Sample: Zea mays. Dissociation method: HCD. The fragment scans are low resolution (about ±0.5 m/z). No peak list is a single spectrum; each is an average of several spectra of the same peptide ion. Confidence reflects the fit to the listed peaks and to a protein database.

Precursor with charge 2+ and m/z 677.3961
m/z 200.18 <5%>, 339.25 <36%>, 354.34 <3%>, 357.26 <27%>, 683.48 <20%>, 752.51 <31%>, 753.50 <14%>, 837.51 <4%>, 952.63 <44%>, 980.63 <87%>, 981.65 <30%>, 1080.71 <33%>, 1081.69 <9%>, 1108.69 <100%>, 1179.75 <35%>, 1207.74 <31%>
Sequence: RTLPGASSPLQVK
Confidence: probable, 90%
Elemental formula: C59H104N18O18; Calculated mass: 1352.7776 Da; Bonds covered: 4 of 12
Identified fragments: 354.34 -> b(3)-NH3 | 357.26 -> y(3)-NH3 | 683.48 -> b(7) | 752.51 -> b(8)-H2O | 980.63 -> b(10) | 981.65 -> b(10) isotope | 1108.69 -> b(11) | 1207.74 -> b(12)